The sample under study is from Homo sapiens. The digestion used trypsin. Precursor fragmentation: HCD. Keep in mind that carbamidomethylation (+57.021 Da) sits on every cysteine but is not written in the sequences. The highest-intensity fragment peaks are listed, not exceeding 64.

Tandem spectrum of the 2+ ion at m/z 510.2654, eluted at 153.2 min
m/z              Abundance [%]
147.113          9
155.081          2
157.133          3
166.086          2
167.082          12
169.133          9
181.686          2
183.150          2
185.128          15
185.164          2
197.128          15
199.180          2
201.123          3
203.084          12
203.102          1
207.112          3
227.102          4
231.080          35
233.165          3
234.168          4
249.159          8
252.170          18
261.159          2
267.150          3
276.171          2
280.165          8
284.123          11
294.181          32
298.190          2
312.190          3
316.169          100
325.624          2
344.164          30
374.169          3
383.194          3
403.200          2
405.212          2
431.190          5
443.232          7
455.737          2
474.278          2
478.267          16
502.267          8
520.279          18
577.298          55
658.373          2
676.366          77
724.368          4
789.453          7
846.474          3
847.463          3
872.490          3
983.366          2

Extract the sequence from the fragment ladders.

The precursor has m/z 510.2654 and charge 2+, which gives a neutral mass of 1018.516 Da.

The y-ion series, read from the C-terminus, with a start of 19.018 (water plus a proton):
y1 147.113: +128.095 = K
y2 294.181: +147.068 = F
y4 520.279: +226.098 = possibly E + P
y5 577.298: +57.019 = G
y6 676.366: +99.068 = V
y7 789.453: +113.087 = L/I
y8 846.474: +57.021 = G
What is left from the last y ion to MH+: 173.05 = M with the terminal +42.01

b-ion ladder, read starting at the N-terminus, from a single proton (1.007):
b2 231.080: +230.073 = possibly D + D, or E + T
b3 344.164: +113.084 = L/I
b4 443.232: +99.068 = V

Reading, N- to C-terminus: (+42.01)-MGLVG(226.098 Da)FK (unresolved stretches are given as masses). L is written for L/I.

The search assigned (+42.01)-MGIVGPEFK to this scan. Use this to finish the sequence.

PE accounts for the 226.098 gap (calc. 226.095).
Calculated mass 1018.516 Da; observed 1018.516 Da.

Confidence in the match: 99%
Annotated peaks:
| m/z | ion |
|---|---|
| 147.113 | y1 |
| 155.081 | int. GP |
| 203.084 | a2 |
| 227.102 | int. PE |
| 231.080 | b2 |
| 276.171 | y2-H2O |
| 284.123 | int. GPE |
| 294.181 | y2 |
| 316.169 | a3 |
| 344.164 | b3 |
| 374.169 | int. PEF |
| 383.194 | int. VGPE |
| 405.212 | y3-H2O |
| 431.190 | int. GPEF |
| 443.232 | b4 |
| 502.267 | y4-H2O |
| 520.279 | y4 |
| 577.298 | y5 |
| 676.366 | y6 |
| 789.453 | y7 |
| 846.474 | y8 |